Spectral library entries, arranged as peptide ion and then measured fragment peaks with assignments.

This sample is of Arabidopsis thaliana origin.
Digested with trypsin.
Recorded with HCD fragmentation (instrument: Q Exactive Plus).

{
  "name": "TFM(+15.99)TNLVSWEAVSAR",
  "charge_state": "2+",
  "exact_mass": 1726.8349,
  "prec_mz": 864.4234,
  "masses": [100.605, 101.070, 110.071, 111.613, 120.047, 120.080, 129.102, 130.065, 130.085, 136.075, 147.112, 159.075, 159.091, 171.112, 175.118, 187.143, 199.107, 214.095, 215.136, 221.127, 231.078, 234.142, 246.155, 249.087, 249.120, 256.141, 284.138, 285.137, 295.106, 329.177, 332.156, 333.187, 345.166, 348.183, 363.130, 378.145, 385.185, 396.156, 432.255, 435.213, 471.246, 476.214, 479.195, 492.240, 497.198, 503.291, 571.257, 576.210, 593.232, 594.224, 611.247, 618.312, 632.333, 655.301, 660.335, 679.305, 687.287, 689.286, 706.317, 707.303, 724.330, 725.321, 731.346, 731.852, 765.341, 768.386, 770.377, 778.377, 788.349, 805.385, 806.379, 813.882, 818.411, 823.401, 832.403, 855.403, 868.438, 887.416, 905.443, 954.463, 955.469, 1004.511, 1041.516, 1042.516, 1073.485, 1110.658, 1117.596, 1119.580, 1156.540, 1157.546, 1231.637, 1315.632, 1332.687, 1342.618, 1343.625, 1415.679, 1416.694, 1479.714, 1480.683, 1529.709],
  "heights": [58, 34, 52, 38, 37, 118, 77, 56, 29, 98, 59, 38, 292, 111, 102, 62, 82, 27, 36, 190, 39, 36, 39, 119, 93, 28, 69, 27, 34, 30, 31, 282, 30, 31, 62, 41, 111, 120, 94, 33, 27, 77, 41, 89, 34, 164, 27, 45, 61, 54, 42, 33, 161, 126, 48, 27, 35, 37, 76, 65, 125, 35, 32, 45, 34, 65, 26, 31, 34, 42, 43, 93, 222, 41, 31, 66, 31, 28, 999, 32, 36, 658, 58, 78, 27, 64, 220, 31, 100, 188, 219, 36, 285, 55, 190, 33, 35, 57, 31, 69],
  "ion": ["", "", "", "", "", "immonium F", "", "", "", "", "", "SA internal", "immonium W", "AV internal", "y1", "", "", "", "", "a2", "M(+15.99)T-H2O internal", "", "y2", "M(+15.99)T internal", "b2", "", "", "", "", "TNL internal", "b3-CH4SO", "y3", "", "", "M(+15.99)TN internal", "b3-H2O", "", "b3", "y4", "", "", "M(+15.99)TNL internal", "b4-H2O", "", "", "y5", "", "", "b5-H2O", "b5-NH3", "b5", "", "y6", "", "b6-CH4SO", "", "", "", "b6-H2O", "b6-NH3", "b6", "", "", "y13-NH3^2", "", "", "", "", "", "b7-H2O", "b7-NH3", "", "y7", "b7", "", "", "", "", "y8", "", "", "y9", "", "", "", "", "y10", "", "", "", "y11", "", "y12", "", "", "", "", "y13", "", ""]
}
Conf.: 0.99

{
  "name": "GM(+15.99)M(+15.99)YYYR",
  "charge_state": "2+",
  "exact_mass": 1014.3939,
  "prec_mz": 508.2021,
  "masses": [101.071, 102.055, 104.053, 110.071, 113.071, 115.050, 115.087, 116.071, 120.066, 120.081, 124.039, 129.066, 129.102, 130.050, 130.065, 130.086, 131.081, 136.076, 141.065, 141.102, 143.118, 147.076, 147.113, 152.070, 155.081, 156.077, 157.134, 158.092, 159.076, 159.092, 159.113, 161.074, 169.133, 171.076, 171.112, 173.092, 173.128, 175.119, 183.113, 185.092, 185.165, 186.087, 186.124, 187.108, 187.144, 188.038, 189.069, 189.087, 199.071, 199.108, 199.180, 200.139, 201.124, 204.134, 205.064, 213.160, 215.138, 219.149, 221.127, 226.155, 227.175, 228.135, 232.140, 243.146, 244.166, 248.161, 260.196, 265.118, 271.139, 288.203, 321.156, 338.182, 374.178, 382.174, 426.690, 444.208, 444.282, 463.692, 476.204, 479.261, 501.244, 546.301, 559.308, 603.325, 659.373, 664.303, 674.353, 675.353, 676.849, 680.301, 688.308, 717.361, 731.385, 747.342, 763.331, 811.343, 827.331, 917.486, 958.512, 1010.490],
  "heights": [246, 306, 76, 706, 555, 252, 120, 89, 134, 916, 378, 147, 999, 149, 153, 487, 187, 926, 316, 251, 426, 139, 618, 93, 127, 120, 106, 105, 194, 102, 100, 198, 91, 77, 180, 96, 228, 859, 89, 88, 102, 84, 93, 73, 916, 172, 127, 125, 90, 122, 523, 87, 159, 120, 186, 80, 236, 109, 85, 77, 132, 104, 119, 84, 236, 161, 86, 84, 181, 80, 74, 260, 88, 106, 142, 388, 209, 83, 341, 147, 247, 84, 85, 130, 101, 260, 86, 169, 117, 278, 76, 106, 152, 331, 184, 238, 185, 100, 104, 79],
  "ion": ["", "", "immonium M", "", "", "", "", "", "", "", "", "", "", "", "", "", "", "immonium Y", "b2-CH4SO", "", "", "", "", "", "", "", "", "y1-NH3", "", "", "", "", "", "", "", "", "", "y1", "", "", "", "", "", "", "", "", "", "", "", "", "", "", "", "", "b2", "", "", "", "", "", "", "", "", "", "", "", "", "", "", "", "y2-NH3", "y2", "", "", "", "", "", "", "prec-CH4SO^2", "", "y3", "", "", "", "", "y4", "", "", "", "", "", "", "", "y5-CH4SO", "", "y5", "", "", "", ""]
}
Conf.: 0.98